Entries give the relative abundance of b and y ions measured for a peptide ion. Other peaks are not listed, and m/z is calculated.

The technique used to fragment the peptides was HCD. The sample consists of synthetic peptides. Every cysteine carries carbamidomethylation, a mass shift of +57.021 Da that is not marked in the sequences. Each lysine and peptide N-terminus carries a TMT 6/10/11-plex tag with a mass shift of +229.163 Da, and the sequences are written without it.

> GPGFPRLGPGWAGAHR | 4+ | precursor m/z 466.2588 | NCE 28
156.593 30 y2^2
175.119 80 y1
192.111 30 y3^2
220.622 160 y4^2
256.140 260 y5^2
287.192 10 b1
312.178 70 y2
349.180 30 y6^2
383.215 90 y3
421.248 20 b6^2
440.236 789 y4
477.790 20 b7^2
506.301 180 b8^2
511.274 410 y5
554.827 10 b9^2
583.338 999 b10^2
588.334 30 b4
637.847 50 y12^2
676.377 450 b11^2
697.353 10 y6
711.896 60 b12^2
740.407 30 b13^2
754.374 20 y7

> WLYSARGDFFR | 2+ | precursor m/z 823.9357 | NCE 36
175.119 599 y1
322.187 57 y2
416.250 457 b1
469.256 999 y3
503.787 29 b6^2
529.334 314 b2
584.283 29 y4
589.811 342 b8^2
641.304 114 y5
663.346 29 b9^2
692.397 171 b3
736.880 171 b10^2
779.429 143 b4
850.466 86 b5
1006.567 29 b6
1118.538 57 y9
1178.616 400 b8
1231.622 57 y10
1472.752 114 b10

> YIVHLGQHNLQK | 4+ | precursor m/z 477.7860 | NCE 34
252.671 20 y2^2
309.213 30 y3^2
366.234 30 y4^2
371.726 480 b4^2
376.276 889 y1
393.234 400 b1
428.268 90 b5^2
431.242 599 b9^3
434.764 170 y5^2
456.779 140 b6^2
468.936 160 b10^3
504.334 889 y2
506.318 599 b2
511.623 20 b11^3
520.808 490 b7^2
527.304 170 y7^2
583.846 230 y8^2
589.338 320 b8^2
605.386 999 b3
617.418 360 y3
646.359 230 b9^2
652.375 90 y9^2
702.901 40 b10^2
731.461 150 y4
742.445 160 b4
855.529 30 b5
868.520 20 y5
912.550 20 b6
1040.609 60 b7

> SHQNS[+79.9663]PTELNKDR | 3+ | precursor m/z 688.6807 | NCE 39
175.119 509 y1
290.146 20 y2
291.664 30 b3^2
317.202 120 b1
324.206 20 y3^2
348.685 80 b4^2
381.227 40 y4^2
437.769 290 y5^2
454.261 170 b2
502.290 60 y6^2
582.320 140 b3
601.341 999 y8^2
696.363 140 b4
761.447 30 y4
874.531 30 y5
887.948 60 b11^2
945.462 40 b12^2
1201.674 30 y8

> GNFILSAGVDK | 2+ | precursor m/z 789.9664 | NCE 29
376.276 999 y1
491.303 166 y2
548.303 333 b3
647.393 166 y4
661.387 333 b4
774.471 333 b5
805.462 500 y6
918.546 500 y7
1203.657 833 b10

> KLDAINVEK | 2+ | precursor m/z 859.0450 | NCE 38
376.276 878 y1
443.792 33 b4^2
500.334 33 b5^2
505.318 296 y2
557.355 187 b6^2
587.428 538 b1
604.387 209 y3
606.889 44 b7^2
671.411 121 b8^2
700.512 121 b2
718.430 230 y4
815.539 999 b3
831.514 99 y5
886.576 285 b4
902.551 428 y6
999.660 220 b5
1017.578 88 y7
1113.703 296 b6
1130.662 165 y8
1212.772 121 b7
1341.814 198 b8

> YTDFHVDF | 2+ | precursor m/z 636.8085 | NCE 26
166.086 20 y1
281.113 20 y2
380.182 20 y3
447.221 999 b5^2
496.756 380 b6^2
517.241 40 y4
554.269 649 b7^2
609.308 370 b3
664.309 100 y5
756.377 539 b4
893.435 180 b5
992.504 10 b6

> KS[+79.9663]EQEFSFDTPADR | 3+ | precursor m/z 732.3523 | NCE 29
175.119 659 y1
290.146 20 y2
294.218 130 b1^2
377.717 210 b2^2
442.238 190 b3^2
458.236 160 y4
506.267 220 b4^2
559.283 999 y5
570.789 360 b5^2
587.428 30 b1
644.323 170 b6^2
674.310 130 y6
687.839 40 b7^2
818.887 549 b9^2
821.379 120 y7
869.410 40 b10^2
908.411 130 y8
1010.969 80 b13^2
1055.479 150 y9
1184.522 70 y10
1312.580 70 y11

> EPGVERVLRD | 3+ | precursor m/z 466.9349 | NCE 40
134.045 29 y1
290.146 72 y2
329.703 130 y5^2
359.213 782 b1
403.230 145 y3
449.253 217 b6^2
456.266 58 b2
472.270 14 y8^2
498.787 87 b7^2
502.298 217 y4
513.287 999 b3
520.796 521 y9^2
555.329 101 b8^2
612.355 232 b4
741.398 72 b5